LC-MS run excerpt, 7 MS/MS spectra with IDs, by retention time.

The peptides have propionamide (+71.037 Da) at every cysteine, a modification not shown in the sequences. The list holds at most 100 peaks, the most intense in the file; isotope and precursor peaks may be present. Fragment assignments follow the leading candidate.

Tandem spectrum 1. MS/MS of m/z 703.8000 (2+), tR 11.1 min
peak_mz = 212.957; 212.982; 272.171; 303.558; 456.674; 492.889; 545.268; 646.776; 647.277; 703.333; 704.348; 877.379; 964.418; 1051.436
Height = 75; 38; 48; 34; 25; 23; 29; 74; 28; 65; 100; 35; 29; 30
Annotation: 272.171 = y(2), 545.268 = y(5), 877.379 = y(8), 964.418 = y(9), 1051.436 = y(10), 646.776 = y(13)²⁺, 647.277 = y(13)²⁺ M+1
Best hit: GGPGSSSACSGSEPR (probable, 90%)
Precursor mass error: -2.7 ppm
Matched intensity: 43%
Cleavages seen: 6 of 14
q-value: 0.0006
From protein: Store-operated calcium entry-associated regulatory factor (SARAF, Q08E24)
Precursor neutral mass: 1405.585 Da
Order not fixed by the main ion series: P3-S5, A8-S10, G11-E13, P14-R15

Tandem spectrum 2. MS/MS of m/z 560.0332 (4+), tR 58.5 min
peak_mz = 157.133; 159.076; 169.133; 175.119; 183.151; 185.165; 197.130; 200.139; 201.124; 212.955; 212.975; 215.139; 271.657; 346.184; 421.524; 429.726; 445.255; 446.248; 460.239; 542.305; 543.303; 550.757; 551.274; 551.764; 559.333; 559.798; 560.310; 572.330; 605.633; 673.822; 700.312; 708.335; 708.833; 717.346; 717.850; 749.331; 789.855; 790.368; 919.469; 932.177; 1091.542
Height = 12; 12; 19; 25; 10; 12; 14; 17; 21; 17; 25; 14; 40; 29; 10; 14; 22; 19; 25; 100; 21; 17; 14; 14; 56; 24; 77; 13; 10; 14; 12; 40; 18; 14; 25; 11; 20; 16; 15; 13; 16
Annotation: 175.119 = y(1), 346.184 = y(3), 445.255 = y(4), 542.305 = y(5), 271.657 = y(5)²⁺, 550.757 = b(10)²⁺, 673.822 = b(12)²⁺, 717.346 = b(13)²⁺, 708.335 = b(13)-H2O²⁺, 789.855 = b(14)-H2O²⁺, 790.368 = b(14)-NH3²⁺, 169.133 = int. VP-CO, 197.130 = int. VP, 200.139 = int. AK, 543.303 = y(5) M+1, 708.833 = b(13)-H2O²⁺ M+1, 717.850 = b(13)²⁺ M+1
Best hit: TAAKEEDAFHFVSYVPVNGR (probable, 90%)
Precursor mass error: +5.5 ppm
Matched intensity: 49%
Cleavages seen: 7 of 19
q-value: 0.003
From protein: Ubiquitin carboxyl-terminal hydrolase isozyme L5 (UCHL5, Q9XSJ0)
Precursor neutral mass: 2236.104 Da
Order not fixed by the main ion series: T1-H10, F11-V12, Y14-V15, N18-G19

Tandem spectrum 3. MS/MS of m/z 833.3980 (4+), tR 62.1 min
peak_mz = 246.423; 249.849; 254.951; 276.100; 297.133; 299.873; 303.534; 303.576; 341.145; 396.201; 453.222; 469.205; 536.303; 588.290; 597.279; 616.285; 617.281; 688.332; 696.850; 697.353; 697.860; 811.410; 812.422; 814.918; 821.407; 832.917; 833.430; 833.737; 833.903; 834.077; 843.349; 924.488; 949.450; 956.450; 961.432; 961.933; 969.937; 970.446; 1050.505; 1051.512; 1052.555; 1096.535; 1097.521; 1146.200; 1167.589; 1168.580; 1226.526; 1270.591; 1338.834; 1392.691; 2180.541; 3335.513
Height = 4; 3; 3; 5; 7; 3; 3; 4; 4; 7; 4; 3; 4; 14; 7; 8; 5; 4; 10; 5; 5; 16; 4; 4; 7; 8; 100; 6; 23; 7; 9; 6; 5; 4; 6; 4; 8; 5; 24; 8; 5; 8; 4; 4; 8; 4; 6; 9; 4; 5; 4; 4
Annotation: 597.279 = y(5), 811.410 = y(7), 924.488 = y(8), 1052.555 = y(9), 1167.589 = y(10), 1392.691 = y(12), 696.850 = y(12)²⁺, 821.407 = b(7), 1096.535 = b(9), 969.937 = b(17)²⁺, 688.332 = y(12)-NH3²⁺, 588.290 = b(10)-H2O²⁺, 961.432 = b(17)-NH3²⁺, 341.145 = int. PQD, 697.353 = y(12)²⁺ M+1, 697.860 = y(12)²⁺ M+2, 961.933 = b(17)-NH3²⁺ M+1, 970.446 = b(17)²⁺ M+1
Best hit: LEHDVNIQFPDKDDGSQPQDQITITGYEK (probable, 90%)
Precursor mass error: -1.8 ppm
Matched intensity: 29%
Cleavages seen: 8 of 28
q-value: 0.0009
From protein: Vigilin (HDLBP, A0A3Q1NND0)
Precursor neutral mass: 3329.563 Da
Order not fixed by the main ion series: L1-I7, Q8-F9, P10-Q17, P18-Q19, T23-I24, T25-K29

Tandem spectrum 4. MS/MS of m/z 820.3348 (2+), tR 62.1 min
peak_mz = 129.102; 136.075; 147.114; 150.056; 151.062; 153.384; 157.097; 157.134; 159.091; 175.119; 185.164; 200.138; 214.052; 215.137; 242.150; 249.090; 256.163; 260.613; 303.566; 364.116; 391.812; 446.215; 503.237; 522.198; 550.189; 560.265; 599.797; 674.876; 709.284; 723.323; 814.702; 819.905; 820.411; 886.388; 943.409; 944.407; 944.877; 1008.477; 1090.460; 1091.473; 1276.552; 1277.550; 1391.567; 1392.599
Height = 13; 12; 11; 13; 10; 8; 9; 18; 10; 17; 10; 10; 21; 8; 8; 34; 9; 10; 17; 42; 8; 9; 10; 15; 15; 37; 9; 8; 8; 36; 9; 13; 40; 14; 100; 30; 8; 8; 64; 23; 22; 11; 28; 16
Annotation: 175.119 = y(1), 446.215 = y(3), 503.237 = y(4), 560.265 = y(5), 723.323 = y(6), 886.388 = y(7), 943.409 = y(8), 1090.460 = y(9), 1276.552 = y(10), 1391.567 = y(11), 249.090 = b(2), 364.116 = b(3), 550.189 = b(4), 522.198 = a(4), 136.075 = immonium Y, 159.091 = immonium W, 944.407 = y(8) M+1, 1277.550 = y(10) M+1
Best hit: TM(ox)DWFGYYGGPCR (confident, 99%)
Precursor mass error: -2.7 ppm
Matched intensity: 61%
Cleavages seen: 10 of 12
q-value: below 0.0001
From protein: 4-hydroxy-2-oxoglutarate aldolase, mitochondrial (HOGA1, Q0P5I5)
Precursor neutral mass: 1638.655 Da
Order not fixed by the main ion series: T1-M2, P11-C12

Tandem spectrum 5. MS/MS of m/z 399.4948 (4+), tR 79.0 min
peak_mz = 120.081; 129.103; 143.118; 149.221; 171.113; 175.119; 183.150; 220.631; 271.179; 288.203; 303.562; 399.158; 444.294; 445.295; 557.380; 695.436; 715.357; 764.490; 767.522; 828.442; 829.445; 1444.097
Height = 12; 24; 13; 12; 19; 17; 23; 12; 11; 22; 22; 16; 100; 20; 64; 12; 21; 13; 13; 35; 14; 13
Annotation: 175.119 = y(1), 288.203 = y(2), 444.294 = y(4), 557.380 = y(5), 767.522 = y(7), 715.357 = b(7), 828.442 = b(8), 271.179 = y(2)-NH3, 143.118 = int. LG-CO, 171.113 = int. LG, 445.295 = y(4) M+1, 829.445 = b(8) M+1
Best hit: SKAEELGLPILGVLR (probable, 90%)
Precursor mass error: +2.9 ppm
Matched intensity: 69%
Cleavages seen: 6 of 14
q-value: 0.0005
From protein: Acetyl-CoA acyltransferase 1 (ACAA1, Q3ZC41)
Precursor neutral mass: 1593.950 Da
Order not fixed by the main ion series: S1-G7, P9-I10, G12-V13

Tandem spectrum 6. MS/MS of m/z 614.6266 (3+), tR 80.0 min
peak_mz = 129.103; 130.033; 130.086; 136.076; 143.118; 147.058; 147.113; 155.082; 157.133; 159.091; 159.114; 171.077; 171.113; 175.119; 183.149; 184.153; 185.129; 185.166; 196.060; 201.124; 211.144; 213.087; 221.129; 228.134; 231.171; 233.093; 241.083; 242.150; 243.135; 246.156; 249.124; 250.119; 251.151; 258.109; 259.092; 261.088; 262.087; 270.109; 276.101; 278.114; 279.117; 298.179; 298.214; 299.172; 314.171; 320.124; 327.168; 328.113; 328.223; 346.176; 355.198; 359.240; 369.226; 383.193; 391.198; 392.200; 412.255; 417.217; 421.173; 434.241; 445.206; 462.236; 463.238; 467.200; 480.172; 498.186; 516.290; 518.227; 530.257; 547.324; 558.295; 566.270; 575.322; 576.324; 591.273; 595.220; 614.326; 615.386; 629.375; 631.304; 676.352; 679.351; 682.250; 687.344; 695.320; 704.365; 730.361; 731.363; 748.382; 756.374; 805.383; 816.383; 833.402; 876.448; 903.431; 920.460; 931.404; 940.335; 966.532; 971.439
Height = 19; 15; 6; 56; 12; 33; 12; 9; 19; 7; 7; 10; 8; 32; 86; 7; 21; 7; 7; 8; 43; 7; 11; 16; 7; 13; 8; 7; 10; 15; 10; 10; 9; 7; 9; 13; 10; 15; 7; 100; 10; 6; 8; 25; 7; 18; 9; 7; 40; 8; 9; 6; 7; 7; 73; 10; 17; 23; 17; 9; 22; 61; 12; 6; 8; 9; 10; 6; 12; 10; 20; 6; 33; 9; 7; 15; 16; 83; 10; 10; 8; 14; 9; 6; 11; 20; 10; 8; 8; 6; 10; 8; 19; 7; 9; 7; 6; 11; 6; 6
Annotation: 231.171 = y(2), 328.223 = y(3), 748.382 = y(7), 278.114 = b(2), 391.198 = b(3), 462.236 = b(4), 575.322 = b(5), 704.365 = b(6), 833.402 = b(7), 261.088 = b(2)-NH3, 445.206 = b(4)-NH3, 558.295 = b(5)-NH3, 687.344 = b(6)-NH3, 816.383 = b(7)-NH3, 250.119 = a(2), 434.241 = a(4), 547.324 = a(5), 270.109 = int. GDP, 298.214 = int. LAI, 299.172 = int. NLA, 314.171 = int. AIE, 320.124 = int. FGD, 383.193 = int. GDPI, 412.255 = int. NLAI, 421.173 = int. TFGD, 136.076 = immonium Y, 279.117 = b(2) M+1, 392.200 = b(3) M+1, 463.238 = b(4) M+1, 576.324 = b(5) M+1
Best hit: YNLAIEESCTFGDPIV (confident, 99%)
Precursor mass error: +1.4 ppm
Matched intensity: 42%
Cleavages seen: 9 of 15
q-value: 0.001
From protein: Cathepsin Z (CTSZ, P05689)
Precursor neutral mass: 1840.858 Da
Order not fixed by the main ion series: Y1-N2, S8-C9, T10-D13, I15-V16
Likely co-fragmented peptide: SVRPGVAIADFVIFPPR (3+), giving 175.119 = y(1), 369.226 = y(3), 516.290 = y(4), 629.375 = y(5), 966.532 = b(10)

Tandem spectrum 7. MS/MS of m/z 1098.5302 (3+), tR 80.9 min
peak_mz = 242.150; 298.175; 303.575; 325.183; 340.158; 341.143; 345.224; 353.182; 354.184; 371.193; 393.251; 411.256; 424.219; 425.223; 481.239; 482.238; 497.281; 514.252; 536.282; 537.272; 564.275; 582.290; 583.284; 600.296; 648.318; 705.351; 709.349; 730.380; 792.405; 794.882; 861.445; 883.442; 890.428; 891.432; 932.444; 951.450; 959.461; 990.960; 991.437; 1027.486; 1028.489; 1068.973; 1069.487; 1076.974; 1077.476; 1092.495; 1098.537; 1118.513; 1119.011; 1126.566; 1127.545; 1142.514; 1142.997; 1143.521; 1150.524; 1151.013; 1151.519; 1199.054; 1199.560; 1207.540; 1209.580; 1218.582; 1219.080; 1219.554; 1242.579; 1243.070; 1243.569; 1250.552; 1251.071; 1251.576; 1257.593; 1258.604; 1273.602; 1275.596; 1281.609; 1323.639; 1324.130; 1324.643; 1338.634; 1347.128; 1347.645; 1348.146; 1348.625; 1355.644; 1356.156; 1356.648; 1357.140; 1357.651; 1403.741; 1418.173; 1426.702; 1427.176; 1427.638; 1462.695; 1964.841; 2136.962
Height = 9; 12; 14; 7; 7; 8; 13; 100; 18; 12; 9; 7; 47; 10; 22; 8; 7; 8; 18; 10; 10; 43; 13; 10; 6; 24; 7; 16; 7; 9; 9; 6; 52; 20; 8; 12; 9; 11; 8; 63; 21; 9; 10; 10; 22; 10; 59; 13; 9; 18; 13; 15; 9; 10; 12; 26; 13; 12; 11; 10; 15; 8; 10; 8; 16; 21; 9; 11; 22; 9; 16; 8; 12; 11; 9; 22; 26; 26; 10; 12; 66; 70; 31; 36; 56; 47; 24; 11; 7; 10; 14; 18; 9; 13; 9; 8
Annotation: 345.224 = y(3), 705.351 = y(7), 353.182 = y(7)²⁺, 890.428 = y(9), 1027.486 = y(10), 514.252 = y(10)²⁺, 1126.566 = y(11), 1257.593 = y(12), 932.444 = y(17)²⁺, 2136.962 = y(20), 1068.973 = y(20)²⁺, 1142.514 = y(21)²⁺, 1199.054 = y(22)²⁺, 1242.579 = y(23)²⁺, 1347.645 = y(25)²⁺, 1426.702 = y(27)²⁺, 371.193 = b(3), 600.296 = b(6), 1323.639 = b(25)²⁺, 1338.634 = y(13)-H2O, 1418.173 = y(27)-NH3²⁺, 424.219 = b(4)-H2O, 481.239 = b(5)-H2O, 582.290 = b(6)-H2O, 583.284 = b(6)-NH3, 1098.537 = parent³⁺, 242.150 = int. LQ, 298.175 = int. PLS, 425.223 = b(4)-H2O M+1, 482.238 = b(5)-H2O M+1, 891.432 = y(9) M+1, 1028.489 = y(10) M+1, 1199.560 = y(22)²⁺ M+1, 1258.604 = y(12) M+1, 1324.130 = b(25)²⁺ M+1, 1324.643 = b(25)²⁺ M+2, 1348.146 = y(25)²⁺ M+1
Best hit: ELQAGTPLSLFGDTYESQVMVHGQGSSEGLR (confident, 99%)
Precursor mass error: +0.5 ppm
Matched intensity: 53%
Cleavages seen: 15 of 30
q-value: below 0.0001
From protein: 3-hydroxyanthranilate 3,4-dioxygenase (HAAO, Q0VCA8)
Precursor neutral mass: 3292.569 Da
Order not fixed by the main ion series: E1-Q3, G5-T6, P7-L8, G12-T14, Y15-V19, G23-Q24, S26-E28, G29-R31

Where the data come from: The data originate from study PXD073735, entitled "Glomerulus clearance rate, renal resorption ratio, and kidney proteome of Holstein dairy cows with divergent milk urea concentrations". organism=Bos taurus. Conditions of this sample: strain: German Holstein; material: kidney cortex and medulla; medium: total mixed ration, 15% crude protein. Protein digestion was performed with trypsin. The mass spectrometer used for acquisition was Q Exactive HF.